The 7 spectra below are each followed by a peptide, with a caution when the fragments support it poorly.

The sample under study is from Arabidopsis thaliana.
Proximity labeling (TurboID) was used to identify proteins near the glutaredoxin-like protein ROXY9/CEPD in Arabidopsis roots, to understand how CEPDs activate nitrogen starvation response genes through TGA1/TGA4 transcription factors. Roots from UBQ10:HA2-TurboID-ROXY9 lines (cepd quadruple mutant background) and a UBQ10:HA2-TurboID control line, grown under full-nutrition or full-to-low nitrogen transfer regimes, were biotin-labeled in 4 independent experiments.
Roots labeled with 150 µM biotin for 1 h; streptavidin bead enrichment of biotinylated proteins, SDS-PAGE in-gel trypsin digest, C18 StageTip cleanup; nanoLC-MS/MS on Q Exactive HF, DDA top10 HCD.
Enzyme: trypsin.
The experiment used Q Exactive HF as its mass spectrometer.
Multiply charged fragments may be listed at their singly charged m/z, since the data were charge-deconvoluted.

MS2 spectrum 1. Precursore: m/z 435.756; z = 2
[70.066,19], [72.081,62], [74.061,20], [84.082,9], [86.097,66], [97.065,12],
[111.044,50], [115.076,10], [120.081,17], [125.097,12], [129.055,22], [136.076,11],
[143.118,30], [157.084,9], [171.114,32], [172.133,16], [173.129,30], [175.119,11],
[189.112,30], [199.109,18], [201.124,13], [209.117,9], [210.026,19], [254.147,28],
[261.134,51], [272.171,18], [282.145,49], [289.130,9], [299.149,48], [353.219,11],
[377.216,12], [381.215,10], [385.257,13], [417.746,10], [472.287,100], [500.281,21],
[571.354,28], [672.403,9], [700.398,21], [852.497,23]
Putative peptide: unidentified

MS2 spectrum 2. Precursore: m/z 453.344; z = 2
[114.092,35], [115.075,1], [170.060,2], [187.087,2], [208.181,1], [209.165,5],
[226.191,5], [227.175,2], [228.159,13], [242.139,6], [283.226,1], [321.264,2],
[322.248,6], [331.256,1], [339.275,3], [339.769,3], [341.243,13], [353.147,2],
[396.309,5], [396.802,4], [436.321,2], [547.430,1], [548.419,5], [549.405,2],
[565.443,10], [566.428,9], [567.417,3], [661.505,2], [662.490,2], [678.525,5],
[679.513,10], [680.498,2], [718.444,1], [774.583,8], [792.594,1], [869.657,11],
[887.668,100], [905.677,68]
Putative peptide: no peptide assigned

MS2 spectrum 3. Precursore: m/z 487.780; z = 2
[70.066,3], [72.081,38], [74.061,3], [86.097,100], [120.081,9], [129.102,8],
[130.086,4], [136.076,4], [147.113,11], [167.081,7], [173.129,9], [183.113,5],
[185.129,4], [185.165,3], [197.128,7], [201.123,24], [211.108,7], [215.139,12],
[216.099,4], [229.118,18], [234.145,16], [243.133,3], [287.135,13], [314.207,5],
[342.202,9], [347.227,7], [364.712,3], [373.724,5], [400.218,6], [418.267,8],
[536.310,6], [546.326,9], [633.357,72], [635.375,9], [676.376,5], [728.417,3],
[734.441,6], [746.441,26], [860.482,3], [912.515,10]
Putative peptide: no confident match

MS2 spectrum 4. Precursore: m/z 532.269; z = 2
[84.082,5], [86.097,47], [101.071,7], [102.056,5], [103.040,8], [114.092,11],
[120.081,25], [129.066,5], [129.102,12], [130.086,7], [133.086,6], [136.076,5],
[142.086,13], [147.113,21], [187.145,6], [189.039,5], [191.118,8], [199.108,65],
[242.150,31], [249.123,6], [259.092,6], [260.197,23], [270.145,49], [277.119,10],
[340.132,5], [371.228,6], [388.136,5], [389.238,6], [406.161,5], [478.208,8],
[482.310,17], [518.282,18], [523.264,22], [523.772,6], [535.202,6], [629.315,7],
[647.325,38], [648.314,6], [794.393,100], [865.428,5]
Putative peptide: not identified

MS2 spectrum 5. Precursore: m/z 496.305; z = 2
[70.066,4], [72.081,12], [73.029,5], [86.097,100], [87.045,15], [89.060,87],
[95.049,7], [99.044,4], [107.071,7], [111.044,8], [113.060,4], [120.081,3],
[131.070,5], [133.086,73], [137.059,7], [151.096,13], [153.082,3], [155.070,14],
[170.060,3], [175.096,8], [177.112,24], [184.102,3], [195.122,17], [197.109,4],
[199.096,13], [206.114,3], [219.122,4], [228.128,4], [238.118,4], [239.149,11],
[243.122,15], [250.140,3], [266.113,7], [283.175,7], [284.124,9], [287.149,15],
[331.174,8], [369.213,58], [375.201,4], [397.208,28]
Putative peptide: unidentified

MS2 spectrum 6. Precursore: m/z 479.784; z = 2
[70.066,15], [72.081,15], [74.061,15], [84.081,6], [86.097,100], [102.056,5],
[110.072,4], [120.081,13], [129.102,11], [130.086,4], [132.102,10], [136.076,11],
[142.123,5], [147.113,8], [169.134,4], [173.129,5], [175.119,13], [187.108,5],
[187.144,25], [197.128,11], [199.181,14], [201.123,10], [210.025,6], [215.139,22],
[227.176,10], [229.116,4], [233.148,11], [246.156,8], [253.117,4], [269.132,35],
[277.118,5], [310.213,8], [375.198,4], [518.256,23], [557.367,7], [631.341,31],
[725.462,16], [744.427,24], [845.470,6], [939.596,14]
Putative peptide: not identified

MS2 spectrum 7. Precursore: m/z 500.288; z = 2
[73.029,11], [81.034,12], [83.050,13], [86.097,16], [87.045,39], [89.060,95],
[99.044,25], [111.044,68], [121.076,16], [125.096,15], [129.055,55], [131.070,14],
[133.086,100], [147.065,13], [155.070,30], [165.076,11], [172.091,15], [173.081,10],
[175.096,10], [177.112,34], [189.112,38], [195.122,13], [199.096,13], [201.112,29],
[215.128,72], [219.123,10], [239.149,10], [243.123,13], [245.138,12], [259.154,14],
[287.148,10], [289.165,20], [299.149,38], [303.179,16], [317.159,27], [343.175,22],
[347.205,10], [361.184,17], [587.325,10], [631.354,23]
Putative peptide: none found